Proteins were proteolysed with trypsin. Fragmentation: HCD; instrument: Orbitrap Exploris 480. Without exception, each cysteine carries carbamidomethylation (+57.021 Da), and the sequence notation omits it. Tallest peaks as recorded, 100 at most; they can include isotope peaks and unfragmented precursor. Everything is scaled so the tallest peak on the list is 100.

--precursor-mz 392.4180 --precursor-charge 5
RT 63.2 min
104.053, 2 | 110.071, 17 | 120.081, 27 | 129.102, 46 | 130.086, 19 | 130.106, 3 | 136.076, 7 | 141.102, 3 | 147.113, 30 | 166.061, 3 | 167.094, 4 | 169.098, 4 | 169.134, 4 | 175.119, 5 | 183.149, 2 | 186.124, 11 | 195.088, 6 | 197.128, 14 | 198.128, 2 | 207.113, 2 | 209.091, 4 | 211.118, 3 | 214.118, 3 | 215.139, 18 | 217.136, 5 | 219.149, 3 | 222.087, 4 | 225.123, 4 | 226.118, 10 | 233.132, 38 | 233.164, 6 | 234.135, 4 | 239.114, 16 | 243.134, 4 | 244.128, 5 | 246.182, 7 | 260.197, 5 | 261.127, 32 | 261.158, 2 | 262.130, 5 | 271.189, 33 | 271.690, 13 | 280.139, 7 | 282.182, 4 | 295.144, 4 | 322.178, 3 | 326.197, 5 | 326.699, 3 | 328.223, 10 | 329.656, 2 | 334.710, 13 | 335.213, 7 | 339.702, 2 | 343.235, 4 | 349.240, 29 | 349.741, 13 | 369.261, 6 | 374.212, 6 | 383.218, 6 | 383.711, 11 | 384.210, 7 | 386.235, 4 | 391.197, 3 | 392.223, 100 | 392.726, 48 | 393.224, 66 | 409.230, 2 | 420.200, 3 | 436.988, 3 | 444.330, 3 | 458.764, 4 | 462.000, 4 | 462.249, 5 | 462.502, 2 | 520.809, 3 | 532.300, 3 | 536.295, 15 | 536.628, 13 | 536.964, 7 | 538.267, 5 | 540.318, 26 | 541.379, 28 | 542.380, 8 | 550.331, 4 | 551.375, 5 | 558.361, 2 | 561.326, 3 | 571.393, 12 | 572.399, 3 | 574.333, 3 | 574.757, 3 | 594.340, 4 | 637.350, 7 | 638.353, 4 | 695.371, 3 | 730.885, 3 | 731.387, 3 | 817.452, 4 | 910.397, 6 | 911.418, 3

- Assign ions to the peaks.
  147.11 y1+ +K, 349.24 y6++, 233.16 y6+++, 520.81 y9++ +IDD, 594.34 y10++ +F, 536.30 y14+++, 322.18 y14^5, 215.14 b2+ +IT, 129.10 y1-H2O+, 130.09 y1-NH3+, 197.13 b2-H2O+, 282.18 internal-PLA, 420.20 internal-HPNA, 110.07 imm(H), 120.08 imm(F), 130.11 y1-H2O+ M+1, 349.74 y6++ M+1, 536.63 y14+++ M+1, 536.96 y14+++ M+2

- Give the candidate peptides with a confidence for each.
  {"ITHPNAHFIDDIRPLAK": "99%"}